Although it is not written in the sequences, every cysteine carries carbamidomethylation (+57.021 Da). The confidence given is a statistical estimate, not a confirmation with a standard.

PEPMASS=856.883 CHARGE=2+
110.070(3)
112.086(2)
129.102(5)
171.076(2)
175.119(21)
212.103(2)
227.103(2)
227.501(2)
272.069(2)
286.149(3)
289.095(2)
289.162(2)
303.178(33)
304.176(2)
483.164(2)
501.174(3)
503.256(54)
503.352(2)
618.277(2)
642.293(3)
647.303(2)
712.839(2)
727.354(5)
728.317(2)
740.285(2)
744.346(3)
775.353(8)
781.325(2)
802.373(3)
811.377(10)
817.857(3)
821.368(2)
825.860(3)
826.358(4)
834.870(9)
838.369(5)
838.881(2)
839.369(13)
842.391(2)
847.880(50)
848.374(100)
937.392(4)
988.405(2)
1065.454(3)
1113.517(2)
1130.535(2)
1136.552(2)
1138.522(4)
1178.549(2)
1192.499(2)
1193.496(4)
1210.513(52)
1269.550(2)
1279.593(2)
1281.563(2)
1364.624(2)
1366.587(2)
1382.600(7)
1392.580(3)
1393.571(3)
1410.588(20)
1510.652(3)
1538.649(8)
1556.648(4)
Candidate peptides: not identified
Precursor neutral mass: 1711.751 Da

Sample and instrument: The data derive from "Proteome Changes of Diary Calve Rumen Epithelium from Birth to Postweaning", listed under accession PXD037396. Taxonomy: Bos taurus. Sample details: strain: Holstein; material: rumen epithelium. Protein cleavage by trypsin. Recorded with HCD fragmentation (instrument: Q Exactive HF).